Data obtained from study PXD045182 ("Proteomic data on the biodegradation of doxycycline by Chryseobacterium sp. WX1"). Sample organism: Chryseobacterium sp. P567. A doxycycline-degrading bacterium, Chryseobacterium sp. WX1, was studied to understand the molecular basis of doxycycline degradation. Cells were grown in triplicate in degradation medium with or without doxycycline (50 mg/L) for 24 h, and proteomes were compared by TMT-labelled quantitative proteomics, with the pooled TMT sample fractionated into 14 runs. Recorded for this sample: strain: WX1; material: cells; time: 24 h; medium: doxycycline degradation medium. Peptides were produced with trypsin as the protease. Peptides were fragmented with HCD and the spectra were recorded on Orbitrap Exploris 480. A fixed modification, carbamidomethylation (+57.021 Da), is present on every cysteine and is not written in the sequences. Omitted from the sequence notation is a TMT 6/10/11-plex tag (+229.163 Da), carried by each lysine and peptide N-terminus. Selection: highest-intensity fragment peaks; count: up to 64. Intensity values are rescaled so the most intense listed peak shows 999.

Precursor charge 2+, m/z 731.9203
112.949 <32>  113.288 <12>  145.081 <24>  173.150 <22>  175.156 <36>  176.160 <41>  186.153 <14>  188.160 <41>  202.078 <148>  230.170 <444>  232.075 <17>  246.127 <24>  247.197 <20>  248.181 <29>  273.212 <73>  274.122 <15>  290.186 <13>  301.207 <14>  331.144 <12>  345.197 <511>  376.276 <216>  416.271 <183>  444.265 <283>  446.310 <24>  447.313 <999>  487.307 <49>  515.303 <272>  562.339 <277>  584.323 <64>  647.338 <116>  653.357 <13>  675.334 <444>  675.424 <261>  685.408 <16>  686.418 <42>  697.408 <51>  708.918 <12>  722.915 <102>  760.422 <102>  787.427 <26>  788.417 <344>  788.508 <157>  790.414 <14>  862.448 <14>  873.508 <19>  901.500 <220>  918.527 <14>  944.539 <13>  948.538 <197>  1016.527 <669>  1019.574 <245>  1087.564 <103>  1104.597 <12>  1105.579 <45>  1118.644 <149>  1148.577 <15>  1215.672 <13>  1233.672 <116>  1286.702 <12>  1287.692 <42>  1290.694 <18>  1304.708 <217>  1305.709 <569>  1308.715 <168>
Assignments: 376.28 [y1] | 447.31 [y2] | 562.34 [y3] | 675.42 [y4] | 788.51 [y5] | 948.54 [y6] | 1019.57 [y7] | 1118.64 [y8] | 345.20 [b1] | 444.27 [b2] | 515.30 [b3] | 675.33 [b4] | 788.42 [b5] | 901.50 [b6] | 1016.53 [b7] | 1087.56 [b8] | 416.27 [a2] | 487.31 [a3] | 647.34 [a4] | 760.42 [a5] | 873.51 [a6] | 722.92 [p-H2O 2+] | 232.08 [AC internal] | 246.13 [CI-CO internal] | 274.12 [CI internal] | 331.14 [VAC internal] | 230.17 [whole tag]
Top candidate: DVACIIDAK (confidence 0.99)
Elemental formula: C58[13C]8H113N13[15N]2O19S | Monoisotopic mass: 1461.8267 Da | Bond coverage: 8 of 8 | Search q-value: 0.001 | Order taken from the database: none